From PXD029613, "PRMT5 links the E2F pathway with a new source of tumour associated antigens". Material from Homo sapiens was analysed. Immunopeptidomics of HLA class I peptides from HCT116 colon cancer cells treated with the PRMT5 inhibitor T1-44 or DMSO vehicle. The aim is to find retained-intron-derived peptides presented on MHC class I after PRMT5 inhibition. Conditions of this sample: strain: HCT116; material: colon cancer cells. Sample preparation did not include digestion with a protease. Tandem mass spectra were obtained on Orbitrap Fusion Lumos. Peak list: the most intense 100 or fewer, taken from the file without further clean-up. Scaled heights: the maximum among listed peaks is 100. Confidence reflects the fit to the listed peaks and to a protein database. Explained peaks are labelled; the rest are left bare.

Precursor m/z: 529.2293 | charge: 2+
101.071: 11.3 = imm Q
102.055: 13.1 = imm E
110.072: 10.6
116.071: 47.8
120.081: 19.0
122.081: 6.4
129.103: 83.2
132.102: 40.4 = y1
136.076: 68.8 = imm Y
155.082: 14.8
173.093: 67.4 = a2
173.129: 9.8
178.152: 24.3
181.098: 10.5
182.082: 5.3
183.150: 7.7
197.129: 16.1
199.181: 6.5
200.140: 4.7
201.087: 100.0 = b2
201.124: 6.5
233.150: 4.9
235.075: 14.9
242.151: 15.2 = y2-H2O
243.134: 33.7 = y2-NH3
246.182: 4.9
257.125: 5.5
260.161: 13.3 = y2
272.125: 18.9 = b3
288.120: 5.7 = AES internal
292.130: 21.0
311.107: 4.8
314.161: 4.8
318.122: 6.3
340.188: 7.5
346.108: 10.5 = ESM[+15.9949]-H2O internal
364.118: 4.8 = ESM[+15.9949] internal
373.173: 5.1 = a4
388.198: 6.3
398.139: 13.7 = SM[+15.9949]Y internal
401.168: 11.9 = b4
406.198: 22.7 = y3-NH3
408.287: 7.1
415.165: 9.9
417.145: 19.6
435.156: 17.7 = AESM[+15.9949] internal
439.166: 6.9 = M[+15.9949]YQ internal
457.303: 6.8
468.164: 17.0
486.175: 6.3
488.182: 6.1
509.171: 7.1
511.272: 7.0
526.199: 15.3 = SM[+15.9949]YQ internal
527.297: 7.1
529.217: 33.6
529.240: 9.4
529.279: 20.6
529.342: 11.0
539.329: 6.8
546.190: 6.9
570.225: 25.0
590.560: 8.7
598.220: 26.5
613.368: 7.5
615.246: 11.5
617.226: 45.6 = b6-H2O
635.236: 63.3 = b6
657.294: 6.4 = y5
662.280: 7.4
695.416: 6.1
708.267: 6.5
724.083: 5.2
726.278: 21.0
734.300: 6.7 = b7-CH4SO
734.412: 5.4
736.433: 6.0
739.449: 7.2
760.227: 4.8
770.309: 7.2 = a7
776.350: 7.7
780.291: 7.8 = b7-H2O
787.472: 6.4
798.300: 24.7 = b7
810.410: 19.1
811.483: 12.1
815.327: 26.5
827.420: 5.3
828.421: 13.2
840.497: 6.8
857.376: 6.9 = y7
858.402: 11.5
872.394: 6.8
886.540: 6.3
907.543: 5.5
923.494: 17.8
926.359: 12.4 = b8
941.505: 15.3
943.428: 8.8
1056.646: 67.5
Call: AEAESM[+15.9949]YQI (almost certain, 99%)
Modified residues: oxidation on M6; Calculated mass: 1056.4434 Da; Precursor mass error: +0.6 ppm; Explained intensity: 42%; Cleavages seen: 6 of 8; Neutral mass: 1056.444 Da